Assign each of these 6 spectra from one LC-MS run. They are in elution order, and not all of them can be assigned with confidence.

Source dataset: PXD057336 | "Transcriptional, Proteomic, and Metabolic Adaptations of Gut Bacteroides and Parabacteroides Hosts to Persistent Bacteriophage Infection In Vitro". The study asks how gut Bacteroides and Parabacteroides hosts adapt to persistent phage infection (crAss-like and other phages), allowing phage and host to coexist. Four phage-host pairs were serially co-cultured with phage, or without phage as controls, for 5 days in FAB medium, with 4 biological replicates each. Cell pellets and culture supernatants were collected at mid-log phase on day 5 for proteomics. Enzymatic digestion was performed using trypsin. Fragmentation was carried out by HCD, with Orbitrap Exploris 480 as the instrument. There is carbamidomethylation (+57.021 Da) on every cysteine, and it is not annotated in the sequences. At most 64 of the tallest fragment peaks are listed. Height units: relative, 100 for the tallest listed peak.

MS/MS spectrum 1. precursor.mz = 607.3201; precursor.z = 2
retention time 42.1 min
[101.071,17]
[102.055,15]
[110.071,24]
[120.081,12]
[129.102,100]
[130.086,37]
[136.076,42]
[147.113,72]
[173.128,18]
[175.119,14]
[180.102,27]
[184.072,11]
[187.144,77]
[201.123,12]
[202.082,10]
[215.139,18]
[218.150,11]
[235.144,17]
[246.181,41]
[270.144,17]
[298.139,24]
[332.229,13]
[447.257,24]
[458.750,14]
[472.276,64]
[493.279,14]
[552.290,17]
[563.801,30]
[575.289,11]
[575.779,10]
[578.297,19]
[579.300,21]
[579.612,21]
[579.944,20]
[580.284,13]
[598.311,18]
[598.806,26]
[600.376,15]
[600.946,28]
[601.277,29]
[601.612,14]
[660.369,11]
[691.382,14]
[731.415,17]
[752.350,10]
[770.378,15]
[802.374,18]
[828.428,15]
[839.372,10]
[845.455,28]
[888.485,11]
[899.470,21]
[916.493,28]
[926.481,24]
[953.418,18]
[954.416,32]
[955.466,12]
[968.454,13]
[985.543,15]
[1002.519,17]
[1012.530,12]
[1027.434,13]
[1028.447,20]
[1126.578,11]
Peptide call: unknown

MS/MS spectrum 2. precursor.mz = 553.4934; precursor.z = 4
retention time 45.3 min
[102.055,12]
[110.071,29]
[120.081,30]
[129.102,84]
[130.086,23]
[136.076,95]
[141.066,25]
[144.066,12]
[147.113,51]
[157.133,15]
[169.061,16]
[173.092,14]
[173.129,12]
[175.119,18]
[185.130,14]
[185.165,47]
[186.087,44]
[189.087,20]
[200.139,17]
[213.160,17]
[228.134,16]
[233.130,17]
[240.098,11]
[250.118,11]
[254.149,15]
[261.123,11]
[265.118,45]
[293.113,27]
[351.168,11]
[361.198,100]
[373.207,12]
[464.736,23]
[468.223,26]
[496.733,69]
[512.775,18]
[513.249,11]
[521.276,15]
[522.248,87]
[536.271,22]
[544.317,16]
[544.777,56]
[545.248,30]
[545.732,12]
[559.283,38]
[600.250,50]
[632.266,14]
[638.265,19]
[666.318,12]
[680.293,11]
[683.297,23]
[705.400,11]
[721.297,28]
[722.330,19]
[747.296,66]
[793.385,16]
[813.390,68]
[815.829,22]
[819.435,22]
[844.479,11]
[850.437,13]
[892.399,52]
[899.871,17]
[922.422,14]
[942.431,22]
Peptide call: ANINPAHVDSEDHMESN[Deamidated]MAK, probability 0.80
Labelled peaks: 102.055: imm. E, 110.071: imm. H, 129.102: y1-H2O, 130.086: y1-NH3, 147.113: y1, 169.061: b2-NH3, 186.087: b2, 200.139: y2-H2O, 351.168: b7-NH3 2+, 600.250: y16 3+, 638.265: y17 3+, 680.293: y6, 747.296: y13 2+, 815.829: y14 2+, 899.871: y16 2+

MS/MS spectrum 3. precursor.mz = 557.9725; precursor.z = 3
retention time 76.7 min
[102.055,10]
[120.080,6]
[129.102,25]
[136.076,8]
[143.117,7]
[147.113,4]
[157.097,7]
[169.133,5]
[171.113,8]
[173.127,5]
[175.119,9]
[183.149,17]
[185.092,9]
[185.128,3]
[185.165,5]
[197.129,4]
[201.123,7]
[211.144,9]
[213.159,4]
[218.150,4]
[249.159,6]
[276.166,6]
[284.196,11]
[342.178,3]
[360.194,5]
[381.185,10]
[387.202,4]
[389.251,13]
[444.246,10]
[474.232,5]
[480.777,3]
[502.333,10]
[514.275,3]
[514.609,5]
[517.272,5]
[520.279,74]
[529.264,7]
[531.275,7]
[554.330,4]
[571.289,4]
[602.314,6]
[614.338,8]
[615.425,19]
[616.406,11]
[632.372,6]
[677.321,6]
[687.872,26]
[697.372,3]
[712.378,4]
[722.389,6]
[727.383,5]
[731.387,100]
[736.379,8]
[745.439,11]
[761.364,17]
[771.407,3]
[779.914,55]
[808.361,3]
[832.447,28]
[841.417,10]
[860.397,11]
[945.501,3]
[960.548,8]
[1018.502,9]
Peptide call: LPSFD[Dehydrated]GLKSENIITR, probability 0.85
Labelled peaks: 102.055: imm. E, 120.080: imm. F, 143.117: internal GL-CO, 157.097: internal PS-CO, 171.113: internal GL, 175.119: y1, 183.149: a2, 185.092: internal PS, 211.144: b2, 276.166: y2, 389.251: y3, 480.777: y8 2+, 502.333: y4, 520.279: y14 3+, 614.338: y11 2+, 687.872: y12 2+, 722.389: y13-H2O 2+, 731.387: y13 2+, 771.407: y14-NH3 2+, 779.914: y14 2+, 832.447: y7, 960.548: y8

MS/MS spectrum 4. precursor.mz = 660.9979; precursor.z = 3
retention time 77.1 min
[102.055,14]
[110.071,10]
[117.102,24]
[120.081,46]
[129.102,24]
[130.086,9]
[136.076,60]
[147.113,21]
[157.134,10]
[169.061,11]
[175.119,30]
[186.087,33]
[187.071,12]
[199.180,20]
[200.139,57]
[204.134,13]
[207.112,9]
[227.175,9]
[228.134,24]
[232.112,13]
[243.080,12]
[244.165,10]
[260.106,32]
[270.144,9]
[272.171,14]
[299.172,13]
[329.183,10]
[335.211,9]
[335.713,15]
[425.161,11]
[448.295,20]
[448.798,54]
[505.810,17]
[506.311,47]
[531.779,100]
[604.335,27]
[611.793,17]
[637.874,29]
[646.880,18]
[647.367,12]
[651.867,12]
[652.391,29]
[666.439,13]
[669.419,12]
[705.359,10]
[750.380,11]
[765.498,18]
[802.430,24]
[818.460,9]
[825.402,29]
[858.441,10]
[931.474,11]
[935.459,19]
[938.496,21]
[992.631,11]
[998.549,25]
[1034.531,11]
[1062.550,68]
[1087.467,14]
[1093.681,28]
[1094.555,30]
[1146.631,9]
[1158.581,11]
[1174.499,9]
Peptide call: GQILTEGYSTEN[Deamidated]GELALGK, probability 0.80
Labelled peaks: 102.055: imm. E, 129.102: y1-H2O, 130.086: y1-NH3, 136.076: imm. Y, 147.113: y1, 169.061: b2-NH3, 186.087: b2, 204.134: y2, 299.172: b3, 802.430: y8, 931.474: y9

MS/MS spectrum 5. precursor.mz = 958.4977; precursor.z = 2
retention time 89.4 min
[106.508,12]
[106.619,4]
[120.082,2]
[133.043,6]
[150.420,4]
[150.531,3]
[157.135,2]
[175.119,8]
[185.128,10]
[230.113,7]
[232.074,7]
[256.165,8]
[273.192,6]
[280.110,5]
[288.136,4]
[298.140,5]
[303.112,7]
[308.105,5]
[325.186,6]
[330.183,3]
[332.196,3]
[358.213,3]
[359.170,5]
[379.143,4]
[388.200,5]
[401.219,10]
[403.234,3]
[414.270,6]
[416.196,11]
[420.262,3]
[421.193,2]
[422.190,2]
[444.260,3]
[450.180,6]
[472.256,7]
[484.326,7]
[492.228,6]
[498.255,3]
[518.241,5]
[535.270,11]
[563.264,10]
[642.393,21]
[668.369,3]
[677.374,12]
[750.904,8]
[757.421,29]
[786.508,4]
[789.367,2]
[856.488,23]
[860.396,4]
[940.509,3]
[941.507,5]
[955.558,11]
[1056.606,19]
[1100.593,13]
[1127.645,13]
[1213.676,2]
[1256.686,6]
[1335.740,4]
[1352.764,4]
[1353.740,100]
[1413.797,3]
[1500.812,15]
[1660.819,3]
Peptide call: LAACFPEATVVN[Deamidated]GTPVIR, probability 0.99
Labelled peaks: 120.082: imm. F, 133.043: imm. C(cam), 157.135: a2, 175.119: y1, 185.128: b2, 232.074: internal AC, 256.165: b3, 280.110: internal CF-CO, 298.140: internal PEA, 303.112: internal AAC, 308.105: internal CF, 379.143: internal ACF, 388.200: a4, 416.196: b4, 450.180: internal AACF, 484.326: y4, 498.255: internal PEATV, 535.270: a5, 563.264: b5, 642.393: y6, 668.369: y13-H2O 2+, 677.374: y13 2+, 750.904: y14 2+, 757.421: y7, 789.367: b7, 856.488: y8, 860.396: b8, 955.558: y9, 1056.606: y10, 1127.645: y11, 1256.686: y12, 1353.740: y13, 1500.812: y14

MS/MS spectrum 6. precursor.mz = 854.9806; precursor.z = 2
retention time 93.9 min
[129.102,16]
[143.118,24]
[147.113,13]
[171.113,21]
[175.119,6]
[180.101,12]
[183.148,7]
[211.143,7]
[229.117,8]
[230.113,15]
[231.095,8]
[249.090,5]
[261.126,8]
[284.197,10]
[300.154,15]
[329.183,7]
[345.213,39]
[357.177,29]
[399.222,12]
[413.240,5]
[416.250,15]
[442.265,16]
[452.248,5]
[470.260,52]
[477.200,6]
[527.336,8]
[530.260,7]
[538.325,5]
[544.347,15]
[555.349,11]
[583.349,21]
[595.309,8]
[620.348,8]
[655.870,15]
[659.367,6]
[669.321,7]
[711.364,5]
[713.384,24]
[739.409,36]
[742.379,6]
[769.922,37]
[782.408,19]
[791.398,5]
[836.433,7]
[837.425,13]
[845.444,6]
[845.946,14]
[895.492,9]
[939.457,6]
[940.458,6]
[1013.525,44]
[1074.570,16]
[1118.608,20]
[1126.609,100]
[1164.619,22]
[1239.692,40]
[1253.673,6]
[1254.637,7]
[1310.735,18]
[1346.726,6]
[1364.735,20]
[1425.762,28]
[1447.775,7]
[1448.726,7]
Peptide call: GIIDAILD[Dehydrated]GSIDKAPTK, probability 0.55 / GIIDAILDGS[Dehydrated]IDKAPTK, probability 0.25 / GIIDAILDGSID[Dehydrated]KAPTK, probability 0.05
Labelled peaks, assuming the first: 129.102: y1-H2O, 143.118: a2, 147.113: y1, 171.113: b2, 229.117: internal ID, 284.197: b3, 300.154: internal IDA, 345.213: y3, 399.222: b4, 413.240: internal IIDA, 416.250: y4, 442.265: a5, 452.248: b5-H2O, 470.260: b5, 544.347: y5, 555.349: a6, 583.349: b6, 620.348: y12 2+, 655.870: y13 2+, 659.367: y6, 713.384: y14 2+, 769.922: y15 2+, 1013.525: y10, 1126.609: y11, 1239.692: y12, 1310.735: y13, 1346.726: b14-H2O, 1364.735: b14, 1425.762: y14